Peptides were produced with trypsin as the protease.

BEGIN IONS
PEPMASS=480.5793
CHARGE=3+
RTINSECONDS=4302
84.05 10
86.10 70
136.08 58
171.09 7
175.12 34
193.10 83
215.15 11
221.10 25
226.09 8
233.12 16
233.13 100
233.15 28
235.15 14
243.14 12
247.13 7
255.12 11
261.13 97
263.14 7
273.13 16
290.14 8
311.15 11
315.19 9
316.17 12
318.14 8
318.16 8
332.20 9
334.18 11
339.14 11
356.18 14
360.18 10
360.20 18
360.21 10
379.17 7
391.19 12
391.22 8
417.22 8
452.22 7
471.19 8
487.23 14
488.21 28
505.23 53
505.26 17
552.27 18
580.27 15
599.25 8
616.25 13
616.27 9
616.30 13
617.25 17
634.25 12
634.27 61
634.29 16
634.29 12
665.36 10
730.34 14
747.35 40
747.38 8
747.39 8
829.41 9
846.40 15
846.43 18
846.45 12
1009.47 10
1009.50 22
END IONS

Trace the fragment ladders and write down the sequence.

The precursor appears at m/z 480.5793 with charge 3+; its neutral mass is 1438.716 Da.

y series read C-terminus first; origin at water plus a proton (19.018):
y1 175.12: +156.10 = R
y2 290.14: +115.02 = D
y3 391.19: +101.05 = T
y4 505.23: +114.04 = N
y5 634.27: +129.04 = E
y6 747.35: +113.08 = L/I
y7 846.43: +99.08 = V
y8 1009.50: +163.07 = Y
What is left from the last y ion to MH+: 430.22 = a gap that this step does not resolve

Reading the b ions from the N-terminus, with a proton (1.007) as the start:
b2 221.10: +220.09 = a gap consistent with G + Y
b3 334.18: +113.08 = L/I

Between the cleavages of b 334.18 and y 1009.50, by the precursor mass: 97.05 = P

Sequence with mass gaps: [gap 220.09]LPYVLENTDR. Mass does not tell L from I, so L stands for either.

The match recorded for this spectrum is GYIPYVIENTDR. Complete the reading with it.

220.09: GY, 220.085 by calculation
Calculated mass 1438.709 Da; observed 1438.716 Da.

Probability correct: 0.99
Explained peaks: y1 +R = 175.12, y2 +D = 290.14, y3 +T = 391.19, y4 +N = 505.23, y5 +E = 634.27, y6 +I = 747.35, y7 +V = 846.43, y8 +Y = 1009.50, y8²⁺ = 505.26, b2 +GY = 221.10, b3 +I = 334.18, y2-NH3 = 273.13, y4-H2O = 487.23, y4-NH3 = 488.21, y5-H2O = 616.27, y5-NH3 = 617.25, y6-NH3 = 730.34, y7-NH3 = 829.41, b3-H2O = 316.17, a2 = 193.10, internal-PYV = 360.18